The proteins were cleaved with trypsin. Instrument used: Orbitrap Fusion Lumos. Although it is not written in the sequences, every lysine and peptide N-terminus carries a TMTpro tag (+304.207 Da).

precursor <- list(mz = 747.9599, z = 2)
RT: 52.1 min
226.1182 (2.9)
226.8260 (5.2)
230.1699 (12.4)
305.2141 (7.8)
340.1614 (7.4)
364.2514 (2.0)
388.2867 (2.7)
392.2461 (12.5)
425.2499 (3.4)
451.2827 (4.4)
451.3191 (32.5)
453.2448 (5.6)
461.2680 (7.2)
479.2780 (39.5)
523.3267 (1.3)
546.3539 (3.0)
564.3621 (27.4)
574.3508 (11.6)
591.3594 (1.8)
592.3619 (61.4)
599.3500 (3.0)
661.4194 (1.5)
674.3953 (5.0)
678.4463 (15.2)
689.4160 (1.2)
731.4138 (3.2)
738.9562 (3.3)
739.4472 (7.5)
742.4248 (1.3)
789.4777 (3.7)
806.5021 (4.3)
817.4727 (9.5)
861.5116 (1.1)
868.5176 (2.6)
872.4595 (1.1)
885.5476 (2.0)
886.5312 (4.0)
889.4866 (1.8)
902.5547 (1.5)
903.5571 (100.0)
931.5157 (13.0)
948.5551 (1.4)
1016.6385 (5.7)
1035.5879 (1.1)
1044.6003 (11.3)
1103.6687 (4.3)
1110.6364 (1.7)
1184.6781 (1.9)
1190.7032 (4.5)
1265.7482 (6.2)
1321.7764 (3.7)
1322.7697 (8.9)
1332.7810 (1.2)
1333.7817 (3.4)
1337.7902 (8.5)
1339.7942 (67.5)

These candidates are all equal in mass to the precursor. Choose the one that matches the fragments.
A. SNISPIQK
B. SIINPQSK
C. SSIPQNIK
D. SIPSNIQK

Pick C, SSIPQNIK. b and y ions matched: 4 for A, 4 for B, 13 for C and 6 for D.

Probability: 99%
Assigned peaks:
903.5571 y5
592.3619 b3
479.2780 b2
451.3191 y1
564.3621 a3
678.4463 y3
931.5157 b6
392.2461 b1
574.3508 b3-H2O
1044.6003 b7
817.4727 b5
305.2141 whole tag
739.4472 precursor-NH3++
340.1614 int(PQN)
461.2680 b2-H2O
1016.6385 y6
453.2448 int(IPQN)
451.2827 a2
1103.6687 y7
806.5021 y4
886.5312 y5-NH3
789.4777 y4-NH3
738.9562 precursor-H2O++
226.1182 int(PQ)
364.2514 a1
661.4194 y3-NH3
689.4160 b4